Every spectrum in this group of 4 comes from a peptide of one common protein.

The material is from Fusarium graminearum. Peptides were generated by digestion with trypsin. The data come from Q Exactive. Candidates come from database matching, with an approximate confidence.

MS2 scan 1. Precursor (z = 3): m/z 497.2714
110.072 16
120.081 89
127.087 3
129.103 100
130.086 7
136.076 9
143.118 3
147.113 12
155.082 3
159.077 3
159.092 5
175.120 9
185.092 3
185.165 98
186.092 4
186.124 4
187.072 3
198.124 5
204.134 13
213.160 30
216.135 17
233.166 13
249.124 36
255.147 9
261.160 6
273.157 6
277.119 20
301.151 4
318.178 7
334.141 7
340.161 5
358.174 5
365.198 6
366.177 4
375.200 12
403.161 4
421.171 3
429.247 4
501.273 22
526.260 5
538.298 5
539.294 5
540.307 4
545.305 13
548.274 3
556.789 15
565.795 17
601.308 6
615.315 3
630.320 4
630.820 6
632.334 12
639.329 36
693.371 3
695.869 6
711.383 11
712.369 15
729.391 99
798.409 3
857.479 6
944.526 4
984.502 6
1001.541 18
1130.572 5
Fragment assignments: 147.113 -> y1 +K; 204.134 -> y2 +G; 318.178 -> y3 +N; 375.200 -> y4 +G; 545.305 -> y6 +GL; 273.157 -> y6++; 632.334 -> y7 +S; 729.391 -> y8 +P; 365.198 -> y8++; 857.479 -> y9 +K; 429.247 -> y9++; 944.526 -> y10 +S; 1001.541 -> y11 +G; 501.273 -> y11++; 1130.572 -> y12 +E; 565.795 -> y12++; 639.329 -> y13++ +F; 695.869 -> y14++ +L; 213.160 -> b2 +VL; 129.103 -> y1-H2O; 130.086 -> y1-NH3; 186.124 -> y2-H2O; 301.151 -> y3-NH3; 358.174 -> y4-NH3; 711.383 -> y8-H2O; 712.369 -> y8-NH3; 556.789 -> y12-H2O++; 630.320 -> y13-H2O++; 630.820 -> y13-NH3++; 615.315 -> b6-H2O; 185.165 -> a2; 159.077 -> EG-CO internal; 185.092 -> PS internal; 187.072 -> EG internal; 198.124 -> SK-H2O internal; 216.135 -> SK internal; 233.166 -> LF-CO internal; 249.124 -> FE-CO internal; 261.160 -> LF internal; 277.119 -> FE internal; 334.141 -> FEG internal; 421.171 -> FEGS internal; 526.260 -> PSGLGN internal; 120.081 -> imm. F
Match: VLFEGSKPSGLGNGK 99%

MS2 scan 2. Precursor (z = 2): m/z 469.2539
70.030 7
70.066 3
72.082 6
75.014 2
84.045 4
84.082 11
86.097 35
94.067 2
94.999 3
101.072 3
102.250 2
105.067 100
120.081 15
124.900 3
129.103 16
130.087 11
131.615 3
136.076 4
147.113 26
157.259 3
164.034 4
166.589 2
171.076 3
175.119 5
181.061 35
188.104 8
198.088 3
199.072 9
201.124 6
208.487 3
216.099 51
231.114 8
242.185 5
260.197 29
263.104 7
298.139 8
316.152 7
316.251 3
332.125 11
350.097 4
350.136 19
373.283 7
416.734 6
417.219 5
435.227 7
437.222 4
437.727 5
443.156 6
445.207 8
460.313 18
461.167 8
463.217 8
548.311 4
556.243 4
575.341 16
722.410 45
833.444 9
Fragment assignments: 147.113 -> y1 +K; 260.197 -> y2 +L; 373.283 -> y3 +L; 460.313 -> y4 +S; 575.341 -> y5 +D; 722.410 -> y6 +F; 216.099 -> b2 +SQ; 129.103 -> y1-H2O; 130.087 -> y1-NH3; 242.185 -> y2-H2O; 833.444 -> y7-NH3; 416.734 -> y7-H2O++; 198.088 -> b2-H2O; 199.072 -> b2-NH3; 461.167 -> b4-NH3; 188.104 -> a2; 201.124 -> SL internal; 263.104 -> FD internal; 298.139 -> DSL-H2O internal; 316.152 -> DSL internal; 332.125 -> FDS-H2O internal; 350.136 -> FDS internal; 463.217 -> FDSL internal; 84.045 -> imm. Q-NH3; 84.082 -> imm. K-NH3; 86.097 -> imm. L/I; 101.072 -> imm. Q; 120.081 -> imm. F
Match: SQFDSLLK 99%

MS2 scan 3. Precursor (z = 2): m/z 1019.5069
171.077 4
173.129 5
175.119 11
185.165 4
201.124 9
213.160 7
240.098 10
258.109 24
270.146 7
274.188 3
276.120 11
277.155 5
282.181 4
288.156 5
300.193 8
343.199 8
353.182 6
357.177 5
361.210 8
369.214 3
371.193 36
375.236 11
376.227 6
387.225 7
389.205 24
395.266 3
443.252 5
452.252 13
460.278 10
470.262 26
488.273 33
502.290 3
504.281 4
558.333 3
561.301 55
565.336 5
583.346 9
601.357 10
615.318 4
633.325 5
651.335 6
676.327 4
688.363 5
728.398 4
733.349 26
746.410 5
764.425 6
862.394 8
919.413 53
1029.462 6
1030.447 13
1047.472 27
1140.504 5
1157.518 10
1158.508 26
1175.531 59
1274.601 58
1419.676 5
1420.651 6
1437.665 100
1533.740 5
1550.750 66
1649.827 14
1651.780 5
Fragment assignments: 175.119 -> y1 +R; 274.188 -> y2 +V; 375.236 -> y3 +T; 504.281 -> y4 +E; 561.301 -> y5 +G; 676.327 -> y6 +D; 733.349 -> y7 +G; 862.394 -> y8 +E; 919.413 -> y9 +G; 1047.472 -> y10 +Q; 1175.531 -> y11 +Q; 1274.601 -> y12 +V; 1437.665 -> y13 +Y; 1550.750 -> y14 +I; 1649.827 -> y15 +V; 276.120 -> b3 +TSS; 389.205 -> b4 +L; 488.273 -> b5 +V; 601.357 -> b6 +I; 764.425 -> b7 +Y; 1029.462 -> y10-H2O; 1030.447 -> y10-NH3; 1157.518 -> y11-H2O; 1158.508 -> y11-NH3; 1420.651 -> y13-NH3; 171.077 -> b2-H2O; 258.109 -> b3-H2O; 371.193 -> b4-H2O; 470.262 -> b5-H2O; 583.346 -> b6-H2O; 746.410 -> b7-H2O; 361.210 -> a4; 460.278 -> a5; 173.129 -> SL-CO internal; 185.165 -> LV-CO internal; 201.124 -> SL internal; 213.160 -> LV internal; 270.146 -> SSL-H2O internal; 277.155 -> IY internal; 282.181 -> SLV-H2O internal; 288.156 -> SSL internal; 300.193 -> SLV internal; 376.227 -> VIY internal; 387.225 -> SSLV internal
Match: TSSLVIYVQQGEGDGETVR 99%

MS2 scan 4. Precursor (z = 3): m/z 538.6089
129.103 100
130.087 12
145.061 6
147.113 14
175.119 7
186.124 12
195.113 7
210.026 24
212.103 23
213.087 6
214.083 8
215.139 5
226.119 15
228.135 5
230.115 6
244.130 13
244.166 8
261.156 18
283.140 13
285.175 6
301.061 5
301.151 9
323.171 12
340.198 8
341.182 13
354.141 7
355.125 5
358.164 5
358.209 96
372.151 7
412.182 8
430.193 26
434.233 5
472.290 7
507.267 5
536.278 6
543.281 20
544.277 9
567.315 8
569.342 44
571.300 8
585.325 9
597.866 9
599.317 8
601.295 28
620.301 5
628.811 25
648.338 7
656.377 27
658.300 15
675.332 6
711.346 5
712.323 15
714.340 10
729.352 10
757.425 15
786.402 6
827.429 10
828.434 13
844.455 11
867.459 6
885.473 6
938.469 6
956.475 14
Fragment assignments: 147.113 -> y1 +K; 261.156 -> y2 +N; 358.209 -> y3 +P; 544.277 -> y5 +AD; 601.295 -> y6 +G; 729.352 -> y7 +Q; 828.434 -> y8 +V; 536.278 -> y10++ +DK; 301.151 -> b3 +DGK; 430.193 -> b4 +E; 543.281 -> b5 +I; 658.300 -> b6 +D; 786.402 -> b7 +K; 885.473 -> b8 +V; 507.267 -> b9++ +Q; 571.300 -> b11++ +GA; 628.811 -> b12++ +D; 129.103 -> y1-H2O; 130.087 -> y1-NH3; 244.130 -> y2-NH3; 340.198 -> y3-H2O; 341.182 -> y3-NH3; 711.346 -> y7-H2O; 712.323 -> y7-NH3; 648.338 -> y12-H2O++; 283.140 -> b3-H2O; 412.182 -> b4-H2O; 867.459 -> b8-H2O; 434.233 -> b8-H2O++; 620.301 -> b12-NH3++; 145.061 -> a2; 186.124 -> GK internal; 212.103 -> PN internal; 213.087 -> DP internal; 228.135 -> VQ internal; 358.164 -> EID internal; 372.151 -> QGAD internal
Match: DGKEIDKVQGADPNK 99%

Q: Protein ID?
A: Thioredoxin (FUG_LOCUS257801, A0A2H3GE70, Gibberella zeae).

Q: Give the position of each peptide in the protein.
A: SQFDSLLK (12-19), DGKEIDKVQGADPNK (86-100), VLFEGSKPSGLGNGK (164-178), TSSLVIYVQQGEGDGETVR (269-287).

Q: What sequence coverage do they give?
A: 57/313 residues (18%).